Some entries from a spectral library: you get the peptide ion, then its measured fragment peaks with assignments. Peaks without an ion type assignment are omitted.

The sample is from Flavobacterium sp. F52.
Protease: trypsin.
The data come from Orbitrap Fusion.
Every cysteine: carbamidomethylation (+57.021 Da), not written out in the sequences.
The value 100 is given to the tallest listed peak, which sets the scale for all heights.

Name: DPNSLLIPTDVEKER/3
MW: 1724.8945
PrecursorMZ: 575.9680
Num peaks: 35
299.134 4 a3
314.136 3 internal PTD
314.207 6 internal SLL
327.127 3 b3
396.151 6 b4-H2O
414.158 12 b4
428.251 4 internal NSLL
438.721 4 y7++
478.241 7 y8-H2O++
487.250 100 y8++
499.247 4 a5
509.233 12 b5-H2O
527.244 16 b5
537.627 14 y14+++
537.961 20 y14+++ M+1
543.791 38 y9++
561.297 12 y4
569.969 10 prec-H2O+++
570.295 17 prec-NH3+++
570.631 26 prec-NH3+++ M+1
591.326 5 y10-H2O++
600.335 32 y10++
623.292 5 b6-NH3
640.329 25 b6
656.874 20 y11++
660.363 8 y5
700.390 18 y12++
748.406 6 y13-H2O++
753.408 7 b7
757.412 10 y13++
757.908 14 y13++ M+1
775.388 12 y6
876.437 12 y7
955.484 4 y8-H2O
973.492 44 y8
P(correct): 99%